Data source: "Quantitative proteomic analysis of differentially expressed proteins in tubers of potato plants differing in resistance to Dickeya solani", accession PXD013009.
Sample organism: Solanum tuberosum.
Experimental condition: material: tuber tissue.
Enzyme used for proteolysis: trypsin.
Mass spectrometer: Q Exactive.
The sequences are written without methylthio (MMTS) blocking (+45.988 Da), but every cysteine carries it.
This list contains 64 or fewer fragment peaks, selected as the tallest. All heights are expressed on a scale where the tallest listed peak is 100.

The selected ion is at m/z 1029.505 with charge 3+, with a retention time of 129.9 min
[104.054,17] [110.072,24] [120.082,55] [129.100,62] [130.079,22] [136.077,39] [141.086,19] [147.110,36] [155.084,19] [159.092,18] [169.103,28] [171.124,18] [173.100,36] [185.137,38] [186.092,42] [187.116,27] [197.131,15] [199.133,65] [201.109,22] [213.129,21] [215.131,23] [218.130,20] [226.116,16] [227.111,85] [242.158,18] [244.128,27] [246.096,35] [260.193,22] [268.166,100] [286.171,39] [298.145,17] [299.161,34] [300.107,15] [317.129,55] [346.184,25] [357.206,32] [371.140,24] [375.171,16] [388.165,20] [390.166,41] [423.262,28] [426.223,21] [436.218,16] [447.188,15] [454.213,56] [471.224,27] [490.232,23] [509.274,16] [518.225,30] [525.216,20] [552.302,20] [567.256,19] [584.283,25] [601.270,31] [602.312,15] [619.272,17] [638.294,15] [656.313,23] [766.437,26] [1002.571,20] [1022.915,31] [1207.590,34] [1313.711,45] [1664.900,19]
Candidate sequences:
  ATIANMAPEYGATMGFFPVDHVTLEYLK, probability 0.90
Elemental formula: C142H212N32O41S2
Monoisotopic mass: 3085.4929 Da
Explained intensity: 43%
Cleavages seen: 11 of 27
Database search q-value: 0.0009
Measured neutral mass: 3085.493 Da
Order not shown by the fragments: A1-I3, N5-A7, P8-M14, G15-F17, P18-D20, H21-V22, T23-L24
Fragment annotation: M immonium at 104.054; H immonium at 110.072; F immonium at 120.082; Y immonium at 136.077; y1 at 147.110; b2-H2O at 155.084; y2 at 260.193; b3-H2O at 268.166; b3 at 286.171; ANM internal at 317.129; b4 at 357.206; ANMA internal at 388.165; PEY internal at 390.166; y3 at 423.262; PEYG internal at 447.188; PEYGA internal at 518.225; y4 at 552.302; b6-H2O at 584.283; PEYGAT internal at 619.272; b7-NH3 at 656.313; y6 at 766.437; y8 at 1002.571; y21²⁺ at 1207.590; y11 at 1313.711; y14 at 1664.900